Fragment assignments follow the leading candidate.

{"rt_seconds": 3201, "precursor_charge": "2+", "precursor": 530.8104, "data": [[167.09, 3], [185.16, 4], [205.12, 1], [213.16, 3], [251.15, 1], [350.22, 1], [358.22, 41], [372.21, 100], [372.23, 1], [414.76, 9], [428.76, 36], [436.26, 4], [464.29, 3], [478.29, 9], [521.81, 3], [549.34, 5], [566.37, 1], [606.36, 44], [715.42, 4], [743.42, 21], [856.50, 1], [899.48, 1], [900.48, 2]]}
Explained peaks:
LV-CO internal 185.16
y2 205.12
LV internal 213.16
HL internal 251.15
HLV internal 350.22
b4++ 372.21
b5++ 428.76
b1 436.26
b6++ 478.29
prec-H2O++ 521.81
b2 549.34
b3 606.36
a4 715.42
b4 743.42
b5 856.50
Hits:
1. [TMTpro]-MLGHLVS - 99%
Mods: a TMTpro tag on the N-terminus
Chemical formula: C41[13C]7H82N10[15N]2O12S
Bond coverage: 6 of 6
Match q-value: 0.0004
Protein match: Serine/threonine-protein kinase mTOR (Mtor, Q9JLN9)
Organism: Mus musculus

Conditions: The sample was prepared from Mus musculus. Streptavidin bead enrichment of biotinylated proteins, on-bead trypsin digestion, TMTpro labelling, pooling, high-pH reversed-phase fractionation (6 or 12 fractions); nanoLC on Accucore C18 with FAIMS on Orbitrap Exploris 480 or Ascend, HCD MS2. Conditions of this sample: extract: streptavidin-enriched biotinylated proteins; fraction: fraction 8. Digested with trypsin. The experiment used HCD for fragmentation.